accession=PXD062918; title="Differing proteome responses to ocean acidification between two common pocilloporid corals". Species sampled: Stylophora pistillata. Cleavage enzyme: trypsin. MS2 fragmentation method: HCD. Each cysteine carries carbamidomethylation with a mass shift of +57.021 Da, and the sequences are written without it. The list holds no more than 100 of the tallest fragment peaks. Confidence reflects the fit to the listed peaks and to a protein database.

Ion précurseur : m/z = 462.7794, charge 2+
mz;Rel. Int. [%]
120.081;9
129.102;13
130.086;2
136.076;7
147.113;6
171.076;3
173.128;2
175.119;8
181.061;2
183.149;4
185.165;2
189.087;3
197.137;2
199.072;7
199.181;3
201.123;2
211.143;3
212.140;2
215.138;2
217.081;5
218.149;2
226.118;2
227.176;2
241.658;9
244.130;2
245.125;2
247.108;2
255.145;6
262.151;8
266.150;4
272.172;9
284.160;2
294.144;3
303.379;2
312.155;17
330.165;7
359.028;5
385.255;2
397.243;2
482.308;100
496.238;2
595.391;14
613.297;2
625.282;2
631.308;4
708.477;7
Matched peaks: y1 +R at 175.12 | y2 +P at 272.17 | y3 +L at 385.26 | y4 +P at 482.31 | y4++ at 241.66 | y5 +L at 595.39 | y6 +L at 708.48 | b2 +ES at 217.08 | b3 +L at 330.17 | y2-NH3 at 255.15 | b2-H2O at 199.07 | b3-H2O at 312.16 | a2 at 189.09 | internal SL-CO at 173.13 | internal LP-CO at 183.15 | internal LL-CO at 199.18 | internal SL at 201.12 | internal LP at 211.14 | internal LL at 227.18
Sequences that fit:
1. ESLLPLPR - 99%
Elemental formula: C42H73N11O12 | Backbone bonds with an ion: 6 of 7 | Species: Stylophora pistillata | Neutral mass: 923.544 Da | Residues the ladder does not order: E1-S2